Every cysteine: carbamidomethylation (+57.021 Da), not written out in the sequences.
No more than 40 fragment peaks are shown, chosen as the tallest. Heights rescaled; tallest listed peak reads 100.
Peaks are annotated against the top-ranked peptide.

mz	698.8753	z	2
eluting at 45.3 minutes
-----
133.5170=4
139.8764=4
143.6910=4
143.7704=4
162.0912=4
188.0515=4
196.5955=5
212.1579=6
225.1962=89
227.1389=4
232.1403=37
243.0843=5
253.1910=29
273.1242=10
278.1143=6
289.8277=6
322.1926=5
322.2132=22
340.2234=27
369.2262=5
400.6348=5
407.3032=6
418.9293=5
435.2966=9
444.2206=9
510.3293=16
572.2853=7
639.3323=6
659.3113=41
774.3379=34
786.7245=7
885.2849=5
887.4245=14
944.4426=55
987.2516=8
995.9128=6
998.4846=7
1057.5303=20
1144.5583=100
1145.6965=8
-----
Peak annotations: a2 (225.1962), y2 (232.1403), b2 (253.1910), b3-H2O (322.2132), b3 (340.2234), b4-H2O (435.2966), y4 (444.2206), b5 (510.3293), y7 (659.3113), y8 (774.3379), y9 (887.4245), y10 (944.4426), y11 (1057.5303), y12 (1144.5583)
Sequence: [+26.0157]-LISLGIDSGAPDGR, probability 85% / another sequence or form, probability 15%
Error: +0.2 ppm
Explained intensity: 77%
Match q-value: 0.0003
Measured neutral mass: 1395.736 Da
Residues the ladder does not order: L1-I2, S8-A10, P11-D12, G13-R14

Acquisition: The analysed material came from Flavobacterium johnsoniae UW101. Sample conditions: strain: UW101; extract: SDS-PAGE gel bands, trypsin digest. Proteolysis: trypsin. Acquisition instrument: Orbitrap Fusion Lumos.